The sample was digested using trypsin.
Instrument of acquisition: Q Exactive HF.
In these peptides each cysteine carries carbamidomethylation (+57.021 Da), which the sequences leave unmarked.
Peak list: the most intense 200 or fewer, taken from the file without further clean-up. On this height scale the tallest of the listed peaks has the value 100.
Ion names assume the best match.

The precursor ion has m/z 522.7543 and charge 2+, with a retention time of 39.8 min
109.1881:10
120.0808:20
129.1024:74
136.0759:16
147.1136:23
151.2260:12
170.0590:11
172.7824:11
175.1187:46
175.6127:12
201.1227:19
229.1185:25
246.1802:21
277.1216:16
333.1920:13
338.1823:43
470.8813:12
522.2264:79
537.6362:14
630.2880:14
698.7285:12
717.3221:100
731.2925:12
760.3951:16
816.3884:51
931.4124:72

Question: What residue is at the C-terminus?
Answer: Residue: arginine (R).

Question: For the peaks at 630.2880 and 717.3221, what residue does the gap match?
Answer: Observed 87.0341, residue mass 87.0320, matched to serine (S).

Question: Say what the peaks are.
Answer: [(175.1187, "y1"), (338.1823, "y2"), (630.2880, "y4"), (717.3221, "y5"), (816.3884, "y6"), (931.4124, "y7"), (229.1185, "b2"), (201.1227, "a2"), (136.0759, "imm. Y")]

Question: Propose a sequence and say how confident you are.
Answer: IDVSYEYR (confident, 99%)